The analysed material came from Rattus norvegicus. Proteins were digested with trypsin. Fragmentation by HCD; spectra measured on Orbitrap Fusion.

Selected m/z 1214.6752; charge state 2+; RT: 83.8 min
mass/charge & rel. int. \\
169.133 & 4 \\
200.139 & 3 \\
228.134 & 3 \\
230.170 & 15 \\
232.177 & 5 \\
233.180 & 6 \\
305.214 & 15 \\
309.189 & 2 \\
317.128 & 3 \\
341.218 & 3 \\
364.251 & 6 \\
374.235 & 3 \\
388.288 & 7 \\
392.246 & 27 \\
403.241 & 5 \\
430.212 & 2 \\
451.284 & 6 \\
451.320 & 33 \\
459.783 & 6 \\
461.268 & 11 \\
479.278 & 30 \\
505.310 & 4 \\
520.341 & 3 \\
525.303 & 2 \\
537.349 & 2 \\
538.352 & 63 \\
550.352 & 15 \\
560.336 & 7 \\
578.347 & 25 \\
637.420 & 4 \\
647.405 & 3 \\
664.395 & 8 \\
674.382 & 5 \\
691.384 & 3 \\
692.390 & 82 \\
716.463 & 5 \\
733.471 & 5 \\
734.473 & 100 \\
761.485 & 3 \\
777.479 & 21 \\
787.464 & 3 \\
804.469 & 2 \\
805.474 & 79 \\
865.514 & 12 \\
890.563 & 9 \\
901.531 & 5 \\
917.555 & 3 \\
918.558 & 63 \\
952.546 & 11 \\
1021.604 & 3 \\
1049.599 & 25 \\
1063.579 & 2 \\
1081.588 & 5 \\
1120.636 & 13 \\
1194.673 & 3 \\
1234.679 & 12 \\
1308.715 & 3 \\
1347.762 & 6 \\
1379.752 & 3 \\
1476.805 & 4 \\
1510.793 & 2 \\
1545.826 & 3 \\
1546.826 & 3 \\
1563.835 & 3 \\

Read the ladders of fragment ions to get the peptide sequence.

The neutral mass of the precursor (m/z 1214.6752, 2+) is 2427.336 Da.

y ions: C-terminus first, starting mass water plus a proton (19.018):
y1 451.320: +432.302 = K(+304.21)
y2 538.352: +87.032 = S
y3 637.420: +99.068 = V
y4 734.473: +97.053 = P
y5 865.514: +131.041 = M
y6 952.546: +87.032 = S
y7 1081.588: +129.042 = E
y8 1194.673: +113.085 = L/I
y9 1308.715: +114.042 = N
y10 1379.752: +71.037 = A
y11 1510.793: +131.041 = M
Remaining mass between the last y ion and MH+: 917.55 = a gap (residues unknown)

In the b series, reading runs from the N-terminus and begins at a proton (1.007):
b1 392.246: +391.239 = S with the terminal +304.21
b2 479.278: +87.032 = S
b3 578.347: +99.069 = V
b4 692.390: +114.043 = N
b5 805.474: +113.084 = L/I
b6 918.558: +113.084 = L/I
b7 1049.599: +131.041 = M
b8 1120.636: +71.037 = A
b9 1234.679: +114.043 = N
b10 1347.762: +113.083 = L/I
b11 1476.805: +129.043 = E
b12 1563.835: +87.030 = S

For the matched peptide, (tmtpro)-SSVNLLMANLESMPVSK(tmtpro), the calculated mass is 2427.336 Da. Telling L from I takes more than these masses.

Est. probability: 99%
Identified fragments:
| m/z | ion |
|---|---|
| 451.32 | y1 |
| 538.35 | y2 |
| 637.42 | y3 |
| 734.47 | y4 |
| 865.51 | y5 |
| 952.55 | y6 |
| 1081.59 | y7 |
| 1194.67 | y8 |
| 1308.72 | y9 |
| 1379.75 | y10 |
| 1510.79 | y11 |
| 392.25 | b1 |
| 479.28 | b2 |
| 578.35 | b3 |
| 692.39 | b4 |
| 805.47 | b5 |
| 918.56 | b6 |
| 1049.60 | b7 |
| 1120.64 | b8 |
| 1234.68 | b9 |
| 1347.76 | b10 |
| 1476.81 | b11 |
| 1563.84 | b12 |
| 520.34 | y2-H2O |
| 716.46 | y4-H2O |
| 1063.58 | y7-H2O |
| 461.27 | b2-H2O |
| 560.34 | b3-H2O |
| 674.38 | b4-H2O |
| 787.46 | b5-H2O |
| 901.53 | b6-NH3 |
| 1545.83 | b12-H2O |
| 364.25 | a1 |
| 451.28 | a2 |
| 550.35 | a3 |
| 664.40 | a4 |
| 777.48 | a5 |
| 890.56 | a6 |
| 1021.60 | a7 |
| 200.14 | int. NL-CO |
| 228.13 | int. NL |
| 317.13 | int. MAN |
| 341.22 | int. NLL |
| 430.21 | int. LMAN |
| 305.21 | intact tag |
| 1546.83 | b12-H2O isotope |